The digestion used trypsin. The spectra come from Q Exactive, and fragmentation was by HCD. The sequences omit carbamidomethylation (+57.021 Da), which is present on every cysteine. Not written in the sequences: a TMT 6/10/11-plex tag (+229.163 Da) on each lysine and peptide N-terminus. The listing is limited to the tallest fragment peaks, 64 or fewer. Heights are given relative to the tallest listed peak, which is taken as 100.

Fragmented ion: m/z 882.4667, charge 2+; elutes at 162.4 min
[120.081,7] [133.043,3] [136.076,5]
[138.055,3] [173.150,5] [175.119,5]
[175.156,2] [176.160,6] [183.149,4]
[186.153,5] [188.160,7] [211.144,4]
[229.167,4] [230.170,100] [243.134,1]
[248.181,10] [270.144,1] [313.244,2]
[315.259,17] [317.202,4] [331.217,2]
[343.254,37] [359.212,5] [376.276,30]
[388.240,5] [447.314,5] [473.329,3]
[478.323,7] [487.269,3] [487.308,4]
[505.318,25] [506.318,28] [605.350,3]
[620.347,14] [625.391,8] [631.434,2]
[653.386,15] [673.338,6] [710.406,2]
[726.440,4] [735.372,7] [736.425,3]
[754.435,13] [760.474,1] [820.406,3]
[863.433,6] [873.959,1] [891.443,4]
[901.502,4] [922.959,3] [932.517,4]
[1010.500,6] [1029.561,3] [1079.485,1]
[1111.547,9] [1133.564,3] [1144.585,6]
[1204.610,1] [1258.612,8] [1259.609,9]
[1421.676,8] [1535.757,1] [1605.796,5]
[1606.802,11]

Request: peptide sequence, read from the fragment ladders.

The precursor m/z of 882.4667 at charge 2+ translates to a neutral mass of 1762.919 Da.

y series, C-terminal residue first, counted from water plus a proton (19.018):
y1 376.276: +357.258 = K(+229.16)
y2 505.318: +129.042 = E
y3 620.347: +115.029 = D
y4 735.372: +115.025 = D
y5 863.433: +128.061 = Q
y6 1010.500: +147.067 = F
y7 1111.547: +101.047 = T
y8 1258.612: +147.065 = F
y9 1421.676: +163.064 = Y
Spacing between the final y ion and MH+: 342.25 = L/I with the terminal +229.16

b series (read from the N-terminus; start 1.007, a proton):
b1 343.254: +342.247 = L/I with the terminal +229.16
b2 506.318: +163.064 = Y
b3 653.386: +147.068 = F
b4 754.435: +101.049 = T
b5 901.502: +147.067 = F
b6 1029.561: +128.059 = Q
b7 1144.585: +115.024 = D
b8 1259.609: +115.024 = D
What remains between the final b ion and the whole peptide (MH+, less water)? 486.31 = possibly E + K(+229.16)

The peptide assignment is LYFTFQDDEK, for which the calculated mass is 1762.918 Da. The mass differences alone cannot distinguish L from I.

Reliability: 0.99
Annotation:
- imm(F), 120.08
- imm(Y), 136.08
- whole tag, 230.17
- a1, 315.26
- b1, 343.25
- y1, 376.28
- a2, 478.32
- y2-18, 487.31
- y2, 505.32
- b2, 506.32
- y3, 620.35
- a3, 625.39
- b3, 653.39
- a4, 726.44
- y4, 735.37
- b4-18, 736.43
- b4, 754.44
- y5, 863.43
- precursor-17^2, 873.96
- b5, 901.50
- y6, 1010.50
- b6, 1029.56
- y7, 1111.55
- b7, 1144.59
- y8, 1258.61
- b8, 1259.61
- y9, 1421.68